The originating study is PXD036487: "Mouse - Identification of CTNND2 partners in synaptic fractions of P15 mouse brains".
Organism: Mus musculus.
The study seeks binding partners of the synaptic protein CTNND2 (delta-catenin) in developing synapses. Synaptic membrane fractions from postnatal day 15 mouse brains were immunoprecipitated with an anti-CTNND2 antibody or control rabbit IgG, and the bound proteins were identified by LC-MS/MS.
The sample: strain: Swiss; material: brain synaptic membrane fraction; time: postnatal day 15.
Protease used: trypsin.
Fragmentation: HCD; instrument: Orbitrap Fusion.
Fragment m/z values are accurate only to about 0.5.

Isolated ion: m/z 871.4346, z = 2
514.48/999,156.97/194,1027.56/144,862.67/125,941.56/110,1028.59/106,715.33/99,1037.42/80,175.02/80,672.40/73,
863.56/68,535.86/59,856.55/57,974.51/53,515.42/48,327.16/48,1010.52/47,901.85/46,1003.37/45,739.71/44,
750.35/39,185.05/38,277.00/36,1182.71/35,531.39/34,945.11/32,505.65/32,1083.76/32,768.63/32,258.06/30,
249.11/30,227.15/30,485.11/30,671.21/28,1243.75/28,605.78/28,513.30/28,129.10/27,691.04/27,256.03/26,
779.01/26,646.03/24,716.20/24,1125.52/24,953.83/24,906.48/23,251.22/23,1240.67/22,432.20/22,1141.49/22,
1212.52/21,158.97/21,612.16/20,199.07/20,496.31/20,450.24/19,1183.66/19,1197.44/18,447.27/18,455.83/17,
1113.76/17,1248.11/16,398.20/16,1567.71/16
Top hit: SPAAWSDPGSRVPSATR
How sure: probable
Calculated mass: 1740.8543 Da
Matched intensity: 59%
Cleavages seen: 6 of 16
Organism: Mus musculus
Measured neutral mass: 1740.855 Da
Fragment matches: a2 or y1-18 156.97; immonium W 158.97; y1 175.02; b2 185.05; b3 256.03; y2-18 258.06; b4 327.16; y10(2+) 514.48; y5 531.39; b7 715.33; b7 13C 716.20; y8-17 856.55; parent-18(2+) 862.67; y10-17 1010.52; y10 1027.56; y10 13C 1028.59; y11-17 1125.52; y12-17 1212.52; b16 1567.71